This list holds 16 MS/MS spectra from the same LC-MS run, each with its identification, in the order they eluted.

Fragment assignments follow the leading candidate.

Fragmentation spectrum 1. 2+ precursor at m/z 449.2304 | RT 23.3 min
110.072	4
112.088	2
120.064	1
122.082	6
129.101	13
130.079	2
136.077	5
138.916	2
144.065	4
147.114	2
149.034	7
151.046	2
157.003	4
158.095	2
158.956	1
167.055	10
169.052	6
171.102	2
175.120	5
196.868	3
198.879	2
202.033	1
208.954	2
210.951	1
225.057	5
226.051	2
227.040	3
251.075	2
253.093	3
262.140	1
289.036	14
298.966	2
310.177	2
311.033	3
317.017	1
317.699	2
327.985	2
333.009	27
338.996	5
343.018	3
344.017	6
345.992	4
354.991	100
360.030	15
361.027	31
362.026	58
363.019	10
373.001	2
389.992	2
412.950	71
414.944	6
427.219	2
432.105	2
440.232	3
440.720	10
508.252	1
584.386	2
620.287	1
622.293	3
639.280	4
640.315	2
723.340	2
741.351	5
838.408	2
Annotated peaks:
112.088: imm(R-NH3)
136.077: imm(Y)
158.095: y1-NH3
175.120: y1
440.232: precursor-H2O++
440.720: precursor-NH3++
508.252: b4
622.293: b5
723.340: b6
741.351: y6
Peptide matches:
  RTSYNTR, 90%
PTMs: none
Calculated monoisotopic mass: 896.4464 Da
Measured neutral mass: 896.446 Da

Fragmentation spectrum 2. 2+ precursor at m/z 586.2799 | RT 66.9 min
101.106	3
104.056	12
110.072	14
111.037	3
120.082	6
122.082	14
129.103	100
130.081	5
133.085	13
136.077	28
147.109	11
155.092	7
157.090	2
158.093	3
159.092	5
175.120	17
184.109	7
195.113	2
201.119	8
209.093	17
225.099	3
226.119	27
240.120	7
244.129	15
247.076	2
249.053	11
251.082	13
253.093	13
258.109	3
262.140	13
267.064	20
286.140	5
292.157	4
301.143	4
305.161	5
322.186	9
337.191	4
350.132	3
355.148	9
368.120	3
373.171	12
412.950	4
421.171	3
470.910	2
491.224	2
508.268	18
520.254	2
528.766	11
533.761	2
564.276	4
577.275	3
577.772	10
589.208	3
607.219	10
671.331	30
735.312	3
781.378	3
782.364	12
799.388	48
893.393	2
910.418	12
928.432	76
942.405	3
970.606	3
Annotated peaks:
101.106: imm(K)
120.082: imm(F)
136.077: imm(Y)
158.093: y1-NH3
159.092: imm(W)
175.120: y1
226.119: b2-H2O
244.129: b2
258.109: internal EQ
305.161: y2-NH3
322.186: y2
373.171: b3
421.171: internal EQY
508.268: y3
520.254: y7-NH3++
528.766: y7++
577.275: precursor-H2O++
577.772: precursor-NH3++
671.331: y4
782.364: y5-NH3
799.388: y5
910.418: y6-H2O
928.432: y6
Peptide matches:
  DKEQYWFR, 99%
PTMs: none
Calculated monoisotopic mass: 1170.5458 Da
Measured neutral mass: 1170.545 Da

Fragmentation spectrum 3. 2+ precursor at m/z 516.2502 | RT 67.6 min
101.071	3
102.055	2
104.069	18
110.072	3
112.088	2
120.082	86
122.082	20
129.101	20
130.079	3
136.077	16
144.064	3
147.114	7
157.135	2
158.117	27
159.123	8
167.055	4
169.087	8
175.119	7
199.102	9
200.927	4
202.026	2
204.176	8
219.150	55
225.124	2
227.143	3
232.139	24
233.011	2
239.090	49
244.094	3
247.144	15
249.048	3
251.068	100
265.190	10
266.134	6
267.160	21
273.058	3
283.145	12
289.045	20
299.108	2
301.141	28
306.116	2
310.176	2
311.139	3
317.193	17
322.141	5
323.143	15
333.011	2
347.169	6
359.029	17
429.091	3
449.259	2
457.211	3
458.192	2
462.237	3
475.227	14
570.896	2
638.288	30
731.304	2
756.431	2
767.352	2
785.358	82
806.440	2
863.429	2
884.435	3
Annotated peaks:
101.071: imm(Q)
112.088: imm(R-NH3)
120.082: imm(F)
136.077: imm(Y)
175.119: y1
219.150: a2
232.139: y2
244.094: internal QD
247.144: b2
311.139: y5-NH3++
347.169: y3
457.211: y4-H2O
475.227: y4
638.288: y5
767.352: y6-H2O
785.358: y6
884.435: y7
Peptide matches:
  FVFYQDGR, 99%
PTMs: none
Calculated monoisotopic mass: 1030.4872 Da
Measured neutral mass: 1030.486 Da

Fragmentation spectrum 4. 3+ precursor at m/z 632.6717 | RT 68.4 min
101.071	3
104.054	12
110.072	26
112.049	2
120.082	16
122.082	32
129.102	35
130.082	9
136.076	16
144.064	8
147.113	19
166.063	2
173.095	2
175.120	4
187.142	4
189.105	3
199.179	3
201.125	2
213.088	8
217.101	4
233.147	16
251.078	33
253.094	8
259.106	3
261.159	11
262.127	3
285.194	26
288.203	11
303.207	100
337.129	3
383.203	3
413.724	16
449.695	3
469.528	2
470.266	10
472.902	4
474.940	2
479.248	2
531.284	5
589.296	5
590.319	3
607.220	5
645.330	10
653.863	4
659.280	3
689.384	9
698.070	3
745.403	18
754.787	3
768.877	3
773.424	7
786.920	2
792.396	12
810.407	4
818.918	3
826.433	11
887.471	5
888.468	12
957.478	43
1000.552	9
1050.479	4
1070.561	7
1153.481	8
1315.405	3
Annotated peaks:
110.072: imm(H)
129.102: y1-H2O
136.076: imm(Y)
147.113: y1
187.142: a2
413.724: y7++
470.266: y8++
479.248: b8++
590.319: y5
645.330: b11-NH3++
689.384: y6
745.403: b6
810.407: b14-NH3++
818.918: b14++
826.433: y7
957.478: b8
1070.561: b9
Peptide matches:
  TIRYPNPDIHVNDTLK, 90%
PTMs: none
Calculated monoisotopic mass: 1894.9901 Da
Measured neutral mass: 1894.993 Da

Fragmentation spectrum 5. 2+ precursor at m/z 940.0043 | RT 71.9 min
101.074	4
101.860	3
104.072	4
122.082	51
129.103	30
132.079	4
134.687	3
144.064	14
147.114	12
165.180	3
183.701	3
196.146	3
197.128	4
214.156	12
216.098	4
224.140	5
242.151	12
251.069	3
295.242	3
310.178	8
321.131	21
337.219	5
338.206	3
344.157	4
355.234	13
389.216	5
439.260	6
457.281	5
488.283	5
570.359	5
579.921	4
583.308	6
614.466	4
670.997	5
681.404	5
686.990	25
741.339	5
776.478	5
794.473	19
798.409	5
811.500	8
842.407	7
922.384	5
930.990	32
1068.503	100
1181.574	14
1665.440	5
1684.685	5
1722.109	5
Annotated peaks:
129.103: y1-H2O
147.114: y1
214.156: a2
216.098: internal TN
224.140: b2-H2O
242.151: b2
310.178: y2
337.219: b3-H2O
338.206: b3-NH3
355.234: b3
439.260: b4-NH3
583.308: y5
681.404: b6-NH3
794.473: b7-NH3
811.500: b7
842.407: y8
930.990: precursor-H2O++
1068.503: y10
1181.574: y11
Peptide matches:
  QLITNKIPEGAMTTAYK, 99%
PTMs: none
Calculated monoisotopic mass: 1877.9921 Da
Measured neutral mass: 1877.994 Da

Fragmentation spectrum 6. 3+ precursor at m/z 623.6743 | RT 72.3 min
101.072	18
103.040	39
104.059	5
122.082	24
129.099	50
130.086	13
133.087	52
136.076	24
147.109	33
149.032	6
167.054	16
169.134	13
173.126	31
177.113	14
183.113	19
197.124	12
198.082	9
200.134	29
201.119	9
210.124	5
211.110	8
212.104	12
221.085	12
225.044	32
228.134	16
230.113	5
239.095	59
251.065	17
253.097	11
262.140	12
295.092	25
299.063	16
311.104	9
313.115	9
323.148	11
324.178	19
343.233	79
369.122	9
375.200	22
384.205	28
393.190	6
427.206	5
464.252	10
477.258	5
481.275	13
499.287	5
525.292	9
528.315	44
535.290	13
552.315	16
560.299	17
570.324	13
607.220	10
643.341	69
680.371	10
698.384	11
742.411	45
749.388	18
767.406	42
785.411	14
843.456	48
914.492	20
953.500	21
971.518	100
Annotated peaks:
101.072: a1
130.086: y1-NH3
210.124: b2-H2O
211.110: b2-NH3
212.104: internal GTA-H2O
228.134: b2
230.113: internal GTA
343.233: y3
477.258: y10-H2O++
481.275: b5-H2O
499.287: b5
528.315: y5
552.315: b6-H2O
570.324: b6
643.341: y6
680.371: b7-H2O
698.384: b7
742.411: y7
767.406: b8-H2O
785.411: b8
843.456: y8
914.492: y9
953.500: y10-H2O
971.518: y10
Peptide matches:
  QVLGTAQSLGATVDGQPVK, 99%
PTMs: none
Calculated monoisotopic mass: 1868.0003 Da
Measured neutral mass: 1868.001 Da

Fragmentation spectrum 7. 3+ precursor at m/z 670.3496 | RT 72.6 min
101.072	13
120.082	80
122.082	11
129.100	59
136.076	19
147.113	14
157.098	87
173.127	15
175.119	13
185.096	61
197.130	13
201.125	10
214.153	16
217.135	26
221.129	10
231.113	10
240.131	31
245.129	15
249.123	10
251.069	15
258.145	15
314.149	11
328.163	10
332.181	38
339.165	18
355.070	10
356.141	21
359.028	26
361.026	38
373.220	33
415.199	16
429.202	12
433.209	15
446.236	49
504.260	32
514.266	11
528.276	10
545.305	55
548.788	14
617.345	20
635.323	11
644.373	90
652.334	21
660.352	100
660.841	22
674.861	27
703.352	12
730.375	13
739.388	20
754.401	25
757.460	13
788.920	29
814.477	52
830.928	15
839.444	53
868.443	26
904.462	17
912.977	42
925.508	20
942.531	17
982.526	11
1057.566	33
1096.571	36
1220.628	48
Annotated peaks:
101.072: imm(Q)
120.082: imm(F)
136.076: imm(Y)
147.113: y1
157.098: a2
173.127: internal TV-CO
185.096: b2
201.125: internal TV
217.135: internal PF-CO
221.129: internal FT-CO
231.113: internal FT-H2O
245.129: internal PF
249.123: internal FT
258.145: y2-NH3
314.149: b3-H2O
415.199: b4-H2O
433.209: b4
446.236: y4
514.266: b5-H2O
528.276: y5-NH3
545.305: y5
644.373: y6
674.861: y12++
730.375: y13-H2O++
739.388: y13++
757.460: y7
788.920: y14++
814.477: y8
904.462: y16-NH3++
912.977: y16++
925.508: y9-NH3
942.531: y9
1057.566: y10
1220.628: y11
Peptide matches:
  SPFTVEKYDQGIVVNGQK, 99%
PTMs: none
Calculated monoisotopic mass: 2008.0266 Da
Measured neutral mass: 2008.027 Da
Probable second peptide in the scan: QLNLNHIMPTR/2 at m/z 668.86, with y1 175.119, y3 373.220, y4 504.260, y5 617.345, y6 754.401, y7 868.443

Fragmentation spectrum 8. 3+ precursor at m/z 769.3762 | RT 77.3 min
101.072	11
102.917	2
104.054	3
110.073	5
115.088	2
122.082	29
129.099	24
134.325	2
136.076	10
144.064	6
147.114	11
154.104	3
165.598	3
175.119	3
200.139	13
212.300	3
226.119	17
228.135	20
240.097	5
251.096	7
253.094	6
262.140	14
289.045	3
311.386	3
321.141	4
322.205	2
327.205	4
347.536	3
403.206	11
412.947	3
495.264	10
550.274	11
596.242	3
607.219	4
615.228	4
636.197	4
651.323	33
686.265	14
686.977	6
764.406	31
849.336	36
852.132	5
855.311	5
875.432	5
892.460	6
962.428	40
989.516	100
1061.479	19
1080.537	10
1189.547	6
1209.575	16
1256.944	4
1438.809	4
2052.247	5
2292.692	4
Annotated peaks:
101.072: imm(Q)
110.073: imm(H)
136.076: imm(Y)
175.119: y1
200.139: internal VQ-CO
226.119: internal QP
228.135: internal VQ
403.206: y4
495.264: y9++
550.274: y5
615.228: b6
651.323: y6
686.265: b7
764.406: y7
849.336: b8
875.432: y8-NH3
892.460: y8
962.428: b9
989.516: y9
1061.479: b10
1189.547: b11
Peptide matches:
  SDSSTHAYIVQQPQLTFGNGR, 99%
PTMs: none
Calculated monoisotopic mass: 2305.1087 Da
Measured neutral mass: 2305.107 Da

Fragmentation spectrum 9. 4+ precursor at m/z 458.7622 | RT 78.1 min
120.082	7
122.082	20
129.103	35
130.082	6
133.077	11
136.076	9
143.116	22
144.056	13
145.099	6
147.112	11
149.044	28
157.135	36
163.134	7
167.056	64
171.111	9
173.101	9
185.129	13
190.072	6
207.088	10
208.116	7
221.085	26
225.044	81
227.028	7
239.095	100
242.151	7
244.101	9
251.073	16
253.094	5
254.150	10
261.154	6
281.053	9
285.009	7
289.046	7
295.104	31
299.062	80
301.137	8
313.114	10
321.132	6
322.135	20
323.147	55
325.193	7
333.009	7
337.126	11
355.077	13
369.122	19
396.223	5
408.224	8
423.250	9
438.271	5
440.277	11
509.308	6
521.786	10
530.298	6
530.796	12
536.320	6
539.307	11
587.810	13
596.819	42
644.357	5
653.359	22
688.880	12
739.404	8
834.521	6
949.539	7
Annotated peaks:
120.082: imm(F)
129.103: y1-H2O
147.112: y1
157.135: a2
185.129: b2
242.151: b3
261.154: y2
408.224: y3
438.271: b5-H2O
509.308: b6-H2O
530.298: y9-H2O++
530.796: y9-NH3++
536.320: y4
539.307: y9++
587.810: y10-H2O++
596.819: y10++
644.357: y11-H2O++
653.359: y11++
688.880: y12++
739.404: y13++
834.521: y7
949.539: y8
Peptide matches:
  ALGLTAIDQDGLKKFNK, 99%
PTMs: none
Calculated monoisotopic mass: 1831.0203 Da
Measured neutral mass: 1831.020 Da

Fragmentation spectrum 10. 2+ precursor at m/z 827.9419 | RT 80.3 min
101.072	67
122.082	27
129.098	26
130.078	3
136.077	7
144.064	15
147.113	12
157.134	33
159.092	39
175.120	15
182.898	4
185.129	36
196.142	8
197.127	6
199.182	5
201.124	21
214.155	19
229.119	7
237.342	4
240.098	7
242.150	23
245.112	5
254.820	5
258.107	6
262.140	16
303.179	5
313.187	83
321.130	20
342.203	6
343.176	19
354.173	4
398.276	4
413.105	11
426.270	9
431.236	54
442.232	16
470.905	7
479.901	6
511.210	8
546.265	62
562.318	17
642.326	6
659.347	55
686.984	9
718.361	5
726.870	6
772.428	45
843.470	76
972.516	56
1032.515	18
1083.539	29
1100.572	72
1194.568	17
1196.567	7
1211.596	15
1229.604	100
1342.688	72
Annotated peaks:
101.072: imm(Q)
157.134: a2
175.120: y1
185.129: b2
201.124: internal LD-CO
214.155: internal LQ-CO
229.119: internal LD
240.098: internal EQ-H2O
242.150: internal LQ
258.107: internal EQ
303.179: y2
313.187: b3
342.203: internal LLD
398.276: a4
426.270: b4
431.236: y3
442.232: internal QEAL
546.265: y4
642.326: y5-NH3
659.347: y5
726.870: y12-H2O++
772.428: y6
843.470: y7
972.516: y8
1083.539: y9-NH3
1100.572: y9
1211.596: y10-H2O
1229.604: y10
1342.688: y11
Peptide matches:
  ALQIEQEALLDQQR, 99%
PTMs: none
Calculated monoisotopic mass: 1653.8686 Da
Protein match: Major vault protein (GSPATT00021177001, A0DWW7)
Measured neutral mass: 1653.869 Da

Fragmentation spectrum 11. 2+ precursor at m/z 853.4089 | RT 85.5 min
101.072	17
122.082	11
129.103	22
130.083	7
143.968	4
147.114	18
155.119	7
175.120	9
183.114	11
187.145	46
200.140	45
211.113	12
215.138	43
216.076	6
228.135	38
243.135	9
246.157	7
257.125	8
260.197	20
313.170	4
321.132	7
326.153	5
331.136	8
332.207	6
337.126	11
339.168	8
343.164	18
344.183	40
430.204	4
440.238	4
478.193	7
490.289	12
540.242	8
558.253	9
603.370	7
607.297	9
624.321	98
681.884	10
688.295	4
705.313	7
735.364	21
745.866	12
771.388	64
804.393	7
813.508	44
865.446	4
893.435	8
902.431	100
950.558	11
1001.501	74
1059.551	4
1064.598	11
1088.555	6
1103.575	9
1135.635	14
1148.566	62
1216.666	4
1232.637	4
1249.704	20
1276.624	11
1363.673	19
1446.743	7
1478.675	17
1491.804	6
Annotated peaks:
101.072: imm(Q)
175.120: y1
200.140: a2
228.135: b2
246.157: y2
343.164: b3
440.238: y4
478.193: internal DSQF
540.242: b5-H2O
558.253: b5
607.297: y6-NH3
624.321: y6
688.295: b6-NH3
705.313: b6
771.388: y7
804.393: b7
902.431: y8
1001.501: y9
1148.566: y10
1276.624: y11
1363.673: y12
1478.675: y13
Peptide matches:
  NLDSQFVMFPSGHAR, 99%
PTMs: none
Calculated monoisotopic mass: 1704.8042 Da
Measured neutral mass: 1704.803 Da
Probable second peptide in the scan: TLEINANHPILTELK/2 at m/z 853.48, with y1 147.114, b2 215.138, y2 260.197, b3 344.183, y4 490.289, y5 603.370, y7 813.508, b11 1216.666

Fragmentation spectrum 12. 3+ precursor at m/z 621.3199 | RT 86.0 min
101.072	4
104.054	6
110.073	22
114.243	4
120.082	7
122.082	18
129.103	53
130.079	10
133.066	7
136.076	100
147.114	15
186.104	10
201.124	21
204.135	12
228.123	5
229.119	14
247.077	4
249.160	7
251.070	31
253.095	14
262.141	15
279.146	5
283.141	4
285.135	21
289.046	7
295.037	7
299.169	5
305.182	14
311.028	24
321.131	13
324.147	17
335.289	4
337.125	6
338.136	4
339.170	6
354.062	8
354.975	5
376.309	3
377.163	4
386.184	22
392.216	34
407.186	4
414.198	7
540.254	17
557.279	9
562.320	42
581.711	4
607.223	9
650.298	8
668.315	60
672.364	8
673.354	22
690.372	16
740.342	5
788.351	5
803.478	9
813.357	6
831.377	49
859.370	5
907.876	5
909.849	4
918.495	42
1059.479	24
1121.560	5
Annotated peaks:
101.072: imm(Q)
110.073: imm(H)
120.082: imm(F)
129.103: y1-H2O
136.076: imm(Y)
147.114: y1
201.124: internal IS
204.135: y2
229.119: internal ID
283.141: internal PGQ
285.135: b2
299.169: internal IQG
305.182: y3
386.184: b3
392.216: y4
407.186: b7-H2O++
414.198: internal DIQG
540.254: b5
562.320: y6
650.298: b6-H2O
668.315: b6
672.364: y7-H2O
673.354: y7-NH3
690.372: y7
813.357: b7-H2O
831.377: b7
918.495: y9
1059.479: b9
Peptide matches:
  HFTPGQYIDIQGISTGK, 99%
PTMs: none
Calculated monoisotopic mass: 1860.9370 Da
Measured neutral mass: 1860.938 Da

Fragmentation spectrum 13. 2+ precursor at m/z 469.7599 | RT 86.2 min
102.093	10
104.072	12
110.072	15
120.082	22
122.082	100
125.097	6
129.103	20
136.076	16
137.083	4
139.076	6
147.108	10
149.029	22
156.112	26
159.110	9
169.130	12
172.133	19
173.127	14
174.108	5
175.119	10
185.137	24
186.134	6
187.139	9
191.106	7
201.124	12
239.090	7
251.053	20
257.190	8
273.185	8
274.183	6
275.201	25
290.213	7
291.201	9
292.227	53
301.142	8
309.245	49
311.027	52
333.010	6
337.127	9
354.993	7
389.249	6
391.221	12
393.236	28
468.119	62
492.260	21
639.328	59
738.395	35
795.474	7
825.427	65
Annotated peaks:
120.082: imm(F)
173.127: a2
175.119: y1
201.124: b2
389.249: y3
492.260: y4
639.328: y5
738.395: y6
825.427: y7
Peptide matches:
  ISVFCTIR, 99%
PTMs: none
Calculated monoisotopic mass: 937.5055 Da
Measured neutral mass: 937.505 Da

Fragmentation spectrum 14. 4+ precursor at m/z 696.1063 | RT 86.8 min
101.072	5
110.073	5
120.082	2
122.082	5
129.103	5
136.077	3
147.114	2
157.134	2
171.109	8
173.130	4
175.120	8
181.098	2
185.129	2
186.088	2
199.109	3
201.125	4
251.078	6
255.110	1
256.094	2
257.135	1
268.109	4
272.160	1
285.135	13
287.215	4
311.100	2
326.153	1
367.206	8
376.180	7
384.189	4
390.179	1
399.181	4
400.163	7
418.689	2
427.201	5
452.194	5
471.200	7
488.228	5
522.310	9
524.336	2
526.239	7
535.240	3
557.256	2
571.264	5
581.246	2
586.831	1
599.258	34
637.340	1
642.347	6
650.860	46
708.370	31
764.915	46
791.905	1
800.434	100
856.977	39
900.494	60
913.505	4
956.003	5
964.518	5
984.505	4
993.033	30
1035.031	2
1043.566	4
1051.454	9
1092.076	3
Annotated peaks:
101.072: imm(Q)
110.073: imm(H)
120.082: imm(F)
157.134: internal IA-CO
173.130: internal SI-CO
175.120: y1
181.098: internal PT-H2O
185.129: internal IA
186.088: internal GQ
199.109: internal PT
201.125: internal SI
272.160: internal SIA
285.135: b2
384.189: internal QPTG
390.179: b7-H2O++
399.181: b7++
400.163: b3
418.689: b8-H2O++
471.200: b4
522.310: y8++
524.336: y4-NH3
526.239: b10-H2O++
535.240: b10++
571.264: a5
581.246: b5-H2O
586.831: y9++
599.258: b5
642.347: y10-NH3++
650.860: y10++
708.370: y11++
764.915: y12++
800.434: y13++
856.977: y14++
900.494: y15++
913.505: y7-NH3
956.003: y16-NH3++
964.518: y16++
993.033: y17++
1043.566: y18++
1051.454: b10-H2O
1092.076: y19++
Peptide matches:
  FHDAQPTGQSIALDQEIFNQPIRR, 99%
PTMs: none
Calculated monoisotopic mass: 2780.3994 Da
Protein match: Large ribosomal subunit protein uL4m (GSPATT00009437001, A0CQM2)
Measured neutral mass: 2780.396 Da

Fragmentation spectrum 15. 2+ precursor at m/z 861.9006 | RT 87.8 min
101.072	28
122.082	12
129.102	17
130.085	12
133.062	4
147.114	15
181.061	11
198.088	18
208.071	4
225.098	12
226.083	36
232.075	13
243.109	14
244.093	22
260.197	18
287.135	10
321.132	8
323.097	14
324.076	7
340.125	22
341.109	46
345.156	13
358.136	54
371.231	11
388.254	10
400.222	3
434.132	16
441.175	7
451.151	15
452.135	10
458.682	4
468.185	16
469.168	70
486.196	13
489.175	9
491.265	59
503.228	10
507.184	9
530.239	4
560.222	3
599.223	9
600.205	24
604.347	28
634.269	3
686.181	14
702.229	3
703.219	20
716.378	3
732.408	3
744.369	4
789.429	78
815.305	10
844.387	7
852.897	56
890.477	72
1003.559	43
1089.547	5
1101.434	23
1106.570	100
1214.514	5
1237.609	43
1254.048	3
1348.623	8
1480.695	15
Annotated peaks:
101.072: a1
129.102: y1-H2O
130.085: y1-NH3
147.114: y1
225.098: b2-H2O
226.083: b2-NH3
232.075: internal CQ
243.109: b2
244.093: internal DQ
260.197: y2
287.135: internal TGQ
340.125: b3-H2O
341.109: b3-NH3
345.156: internal QIC
358.136: b3
371.231: y3-NH3
388.254: y3
400.222: internal LTGQ
468.185: b4-H2O
469.168: b4-NH3
486.196: b4
489.175: internal NDQM
491.265: y4
599.223: b5-H2O
600.205: b5-NH3
604.347: y5
702.229: b6-H2O
703.219: b6-NH3
732.408: y6
789.429: y7
852.897: precursor-H2O++
890.477: y8
1003.559: y9
1089.547: y10-NH3
1106.570: y10
1237.609: y11
1480.695: y13
Peptide matches:
  QNDQMCLTGQICQLK, 99%
PTMs: none
Calculated monoisotopic mass: 1721.7899 Da
Protein match: KOW domain-containing protein (GSPATT00023145001, A0E3V5)
Measured neutral mass: 1721.787 Da

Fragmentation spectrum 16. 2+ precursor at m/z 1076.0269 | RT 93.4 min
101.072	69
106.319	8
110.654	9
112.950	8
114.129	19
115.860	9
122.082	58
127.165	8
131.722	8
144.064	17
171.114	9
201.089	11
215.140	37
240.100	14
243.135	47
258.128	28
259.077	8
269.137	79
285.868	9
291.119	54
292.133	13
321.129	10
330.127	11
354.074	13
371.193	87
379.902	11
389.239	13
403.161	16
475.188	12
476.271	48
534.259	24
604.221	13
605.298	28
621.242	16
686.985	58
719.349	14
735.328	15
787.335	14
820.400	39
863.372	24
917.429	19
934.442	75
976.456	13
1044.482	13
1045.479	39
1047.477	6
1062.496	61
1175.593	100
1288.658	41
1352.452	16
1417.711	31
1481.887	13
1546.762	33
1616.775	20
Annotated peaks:
101.072: imm(Q)
215.140: a2
243.135: b2
330.127: internal AEE
371.193: b3
389.239: y3
476.271: y4
534.259: b4
605.298: b5
820.400: y7
863.372: b7
917.429: y8-NH3
934.442: y8
976.456: b8
1044.482: y9-H2O
1045.479: y9-NH3
1062.496: y9
1175.593: y10
1288.658: y11
1417.711: y12
1546.762: b13
Peptide matches:
  LEQYAEEIIQNNTESLEK, 99%
PTMs: none
Calculated monoisotopic mass: 2150.0379 Da
Protein match: Uncharacterized protein (GSPATT00031542001, A0BRZ4)
Measured neutral mass: 2150.039 Da

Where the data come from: The sample derives from Paramecium tetraurelia. The study examines the role of the Spt4-Spt5 elongation complex in germline non-coding transcription during meiosis in Paramecium tetraurelia. Cells expressing 3xFLAG-tagged Spt4mB or Spt5m, and control cells, were harvested at the start of the sexual cycle, and anti-FLAG pull-downs were analysed by mass spectrometry to identify interacting proteins. Conditions of this sample: material: whole-cell extract; time: beginning of sexual cycle (meiosis); medium: WGP medium, then starved; extract: anti-FLAG immunoprecipitate. The proteins were cleaved with trypsin. The peptides were measured on Q Exactive.